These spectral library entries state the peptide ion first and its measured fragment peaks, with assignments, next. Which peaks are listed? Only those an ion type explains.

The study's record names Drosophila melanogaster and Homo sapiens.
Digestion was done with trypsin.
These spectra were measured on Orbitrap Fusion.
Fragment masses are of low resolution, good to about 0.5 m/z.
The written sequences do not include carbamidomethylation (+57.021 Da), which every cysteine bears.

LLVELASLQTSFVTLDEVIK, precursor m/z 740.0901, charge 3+
m/z 120.12 | int 991 | assignment immonium F
m/z 129.00 | int 285 | assignment y1-H2O
m/z 147.06 | int 421 | assignment y1
m/z 199.12 | int 800 | assignment a2
m/z 227.08 | int 1000 | assignment b2
m/z 242.03 | int 414 | assignment y2-H2O
m/z 326.12 | int 255 | assignment b3
m/z 359.06 | int 243 | assignment y3
m/z 455.10 | int 375 | assignment b4
m/z 488.27 | int 259 | assignment y4
m/z 603.21 | int 210 | assignment y5
m/z 639.28 | int 441 | assignment b6
m/z 701.75 | int 240 | assignment b13++
m/z 726.38 | int 420 | assignment b7
m/z 734.08 | int 428 | assignment p-H2O+++
m/z 817.30 | int 973 | assignment y7
m/z 916.34 | int 620 | assignment y8
m/z 1063.42 | int 326 | assignment y9
m/z 1064.30 | int 219 | assignment y9 M+1
m/z 1150.55 | int 298 | assignment y10
ID confidence: firm

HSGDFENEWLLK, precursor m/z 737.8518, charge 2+
m/z 120.10 | int 74 | assignment immonium F
m/z 129.14 | int 273 | assignment y1-H2O
m/z 147.10 | int 444 | assignment y1
m/z 159.06 | int 525 | assignment immonium W
m/z 197.11 | int 154 | assignment a2
m/z 225.11 | int 623 | assignment b2
m/z 242.18 | int 94 | assignment y2-H2O
m/z 260.16 | int 457 | assignment y2
m/z 282.11 | int 51 | assignment b3
m/z 373.23 | int 215 | assignment y3
m/z 379.04 | int 63 | assignment b4-H2O
m/z 397.07 | int 157 | assignment b4
m/z 458.73 | int 100 | assignment b8++
m/z 544.11 | int 77 | assignment b5
m/z 551.77 | int 92 | assignment b9++
m/z 559.24 | int 199 | assignment y4
m/z 560.20 | int 66 | assignment y4 M+1
m/z 673.16 | int 137 | assignment b6
m/z 728.95 | int 1000 | assignment p-H2O++
m/z 787.16 | int 110 | assignment b7
m/z 802.33 | int 127 | assignment y6
m/z 898.20 | int 134 | assignment b8-H2O
m/z 916.15 | int 534 | assignment b8
m/z 917.19 | int 216 | assignment b8 M+1
m/z 931.31 | int 68 | assignment y7
m/z 1074.31 | int 89 | assignment a9
m/z 1078.37 | int 151 | assignment y8
m/z 1079.37 | int 96 | assignment y8 M+1
m/z 1084.21 | int 91 | assignment b9-H2O
m/z 1102.24 | int 331 | assignment b9
m/z 1103.27 | int 149 | assignment b9 M+1
m/z 1197.31 | int 60 | assignment b10-H2O
m/z 1215.37 | int 197 | assignment b10
m/z 1216.33 | int 107 | assignment b10 M+1
m/z 1250.43 | int 167 | assignment y10
m/z 1251.41 | int 99 | assignment y10 M+1
m/z 1337.43 | int 148 | assignment y11
m/z 1338.44 | int 74 | assignment y11 M+1
ID confidence: firm